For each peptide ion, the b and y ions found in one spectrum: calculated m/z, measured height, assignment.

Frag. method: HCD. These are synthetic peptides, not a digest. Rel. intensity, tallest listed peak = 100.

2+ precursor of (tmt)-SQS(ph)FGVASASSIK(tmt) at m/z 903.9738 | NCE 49
317.202 100 (b1)
376.276 77 (y1)
445.261 46 (b2)
489.360 17 (y2)
576.392 9 (y3)
663.424 6 (y4)
734.461 3 (y5)
892.530 3 (y7)

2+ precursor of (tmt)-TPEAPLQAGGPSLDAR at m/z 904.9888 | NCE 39
175.119 21 (y1)
246.156 100 (y2)
331.218 83 (b1)
361.183 5 (y3)
474.267 2 (y4)
557.313 38 (b3)
591.317 3 (y12 2+)
626.836 2 (y13 2+)
628.350 30 (b4)
658.352 8 (y6)
715.373 7 (y7)
725.403 4 (b5)
739.884 2 (y15 2+)
772.395 16 (y8)
838.487 8 (b6)
843.432 17 (y9)
966.546 9 (b7)
971.490 7 (y10)
1037.583 5 (b8)
1084.575 4 (y11)
1094.604 3 (b9)
1151.626 4 (b10)
1181.627 28 (y12)
1252.664 13 (y13)
1381.707 3 (y14)
1478.760 25 (y15)

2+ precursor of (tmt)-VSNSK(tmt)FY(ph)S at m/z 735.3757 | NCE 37
329.239 100 (b1)
416.271 34 (b2)
487.805 64 (b5 2+)
496.148 7 (y3)
530.314 34 (b3)
561.340 67 (b6 2+)
617.346 21 (b4)
682.854 47 (b7 2+)
853.406 21 (y4)
940.438 17 (y5)
1054.481 11 (y6)
1141.513 50 (y7)

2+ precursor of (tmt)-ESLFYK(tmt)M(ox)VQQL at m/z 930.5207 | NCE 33
132.102 4 (y1)
260.160 17 (y2)
359.213 91 (b1)
388.219 11 (y3)
446.245 49 (b2)
559.329 59 (b3)
613.863 73 (b6 2+)
687.381 60 (b7 2+)
706.397 66 (b4)
736.915 56 (b8 2+)
800.944 100 (b9 2+)
864.973 87 (b10 2+)
869.461 29 (b5)
991.581 11 (y6)
1154.644 17 (y7)
1226.719 21 (b6)
1301.713 7 (y8)
1501.829 7 (y10)

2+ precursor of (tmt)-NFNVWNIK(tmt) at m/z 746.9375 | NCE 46
344.213 86 (b1)
376.276 41 (y1)
489.360 17 (y2)
491.282 44 (b2)
603.403 14 (y3)
605.324 100 (b3)
704.393 22 (b4)
789.482 6 (y4)
890.472 5 (b5)
1004.515 4 (b6)

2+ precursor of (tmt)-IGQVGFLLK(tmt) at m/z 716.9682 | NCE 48
343.254 76 (b1)
376.276 96 (y1)
400.276 73 (b2)
489.360 41 (y2)
528.334 100 (b3)
602.444 19 (y3)
627.403 22 (b4)
684.424 43 (b5)
749.512 6 (y4)
806.534 15 (y5)
831.493 29 (b6)
905.602 6 (y6)
944.577 10 (b7)
1057.661 2 (b8)
1090.682 3 (y8)

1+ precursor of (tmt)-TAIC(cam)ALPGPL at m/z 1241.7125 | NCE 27
229.155 1 (y2)
383.229 6 (y4)
402.255 3 (b2)
496.313 2 (y5)
515.339 7 (b3)
675.370 7 (b4)
746.407 29 (b5)
859.491 100 (b6)
956.544 2 (b7)
1013.565 6 (b8)
1110.618 1 (b9)

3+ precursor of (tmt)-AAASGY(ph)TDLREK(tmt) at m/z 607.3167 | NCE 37
253.163 2 (y2 2+)
301.207 6 (b1)
331.213 3 (y3 2+)
372.244 6 (b2)
376.276 6 (y1)
387.755 100 (y4 2+)
443.282 6 (b3)
445.269 2 (y5 2+)
505.318 9 (y2)
530.314 3 (b4)
587.335 5 (b5)
658.316 3 (b10 2+)
689.334 3 (y9 2+)
722.837 1 (b11 2+)
724.853 3 (y10 2+)
760.371 5 (y11 2+)
774.503 1 (y4)
830.365 3 (b6)
931.412 1 (b7)
1046.439 16 (b8)

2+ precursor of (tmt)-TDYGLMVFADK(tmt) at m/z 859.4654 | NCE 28
331.218 12 (b1)
376.276 100 (y1)
446.245 62 (b2)
491.303 14 (y2)
562.340 16 (y3)
609.308 14 (b3)
666.330 10 (b4)
709.408 27 (y4)
779.414 19 (b5)
808.477 17 (y5)
910.454 22 (b6)
939.517 14 (y6)
1009.523 18 (b7)
1052.601 4 (y7)
1109.623 9 (y8)
1156.591 7 (b8)
1227.628 4 (b9)
1272.686 15 (y9)
1342.655 23 (b10)
1387.713 4 (y10)

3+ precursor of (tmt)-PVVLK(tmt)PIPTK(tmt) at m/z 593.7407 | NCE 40
287.692 1 (y3 2+)
327.223 1 (b1)
376.276 19 (y1)
426.291 22 (b2)
477.323 8 (y2)
498.355 46 (b5 2+)
525.360 27 (b3)
546.881 5 (b6 2+)
571.389 8 (y6 2+)
574.376 100 (y3)
603.423 18 (b7 2+)
627.931 7 (y7 2+)
638.444 19 (b4)
677.465 7 (y8 2+)
687.460 7 (y4)
727.000 2 (y9 2+)
784.513 46 (y5)
995.702 5 (b5)
1141.771 4 (y6)
1205.839 2 (b7)
1254.855 2 (y7)